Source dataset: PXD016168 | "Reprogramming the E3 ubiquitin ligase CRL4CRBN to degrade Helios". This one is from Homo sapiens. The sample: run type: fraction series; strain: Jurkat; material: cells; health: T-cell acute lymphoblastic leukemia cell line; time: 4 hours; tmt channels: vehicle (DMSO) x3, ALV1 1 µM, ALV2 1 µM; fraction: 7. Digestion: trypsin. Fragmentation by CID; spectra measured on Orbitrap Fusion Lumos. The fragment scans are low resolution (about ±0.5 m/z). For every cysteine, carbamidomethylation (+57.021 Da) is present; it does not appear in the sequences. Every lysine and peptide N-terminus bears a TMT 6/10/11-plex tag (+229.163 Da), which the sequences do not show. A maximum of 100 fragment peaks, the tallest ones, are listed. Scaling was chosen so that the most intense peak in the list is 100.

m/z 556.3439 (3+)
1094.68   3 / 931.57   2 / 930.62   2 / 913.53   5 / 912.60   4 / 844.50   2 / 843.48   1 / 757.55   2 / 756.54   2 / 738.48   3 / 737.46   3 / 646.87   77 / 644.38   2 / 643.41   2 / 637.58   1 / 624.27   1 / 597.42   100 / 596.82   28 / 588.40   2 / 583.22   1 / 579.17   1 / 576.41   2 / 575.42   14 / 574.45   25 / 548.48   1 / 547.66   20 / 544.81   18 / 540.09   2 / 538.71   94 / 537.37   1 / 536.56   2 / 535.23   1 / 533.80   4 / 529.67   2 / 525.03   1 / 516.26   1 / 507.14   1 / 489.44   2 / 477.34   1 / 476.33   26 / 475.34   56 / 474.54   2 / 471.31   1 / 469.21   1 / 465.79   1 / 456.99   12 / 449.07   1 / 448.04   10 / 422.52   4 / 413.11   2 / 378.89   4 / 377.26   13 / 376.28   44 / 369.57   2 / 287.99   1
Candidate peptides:
1. QITALSSYVVK (near certain, 99%)
Modified residues: only the fixed ones; Precursor error: +1.7 ppm; Backbone bonds with an ion: 6 of 10; Protein: E3 ubiquitin-protein ligase HERC2 (HERC2, O95714); Protein positions: 3038-3048; Taxon: Homo sapiens; Neutral mass: 1666.010 Da
Labelled peaks:
y1: 376.28
y1 isotope: 377.26
b5^2: 378.89
b6^2: 422.52
y2: 475.34
b8-18^2: 538.71
b8^2: 547.66
y3: 574.45
b9^2: 596.82
b10^2: 646.87
y4: 737.46
b5: 756.54
b7-18: 912.60
b7-17: 913.53
b7: 930.62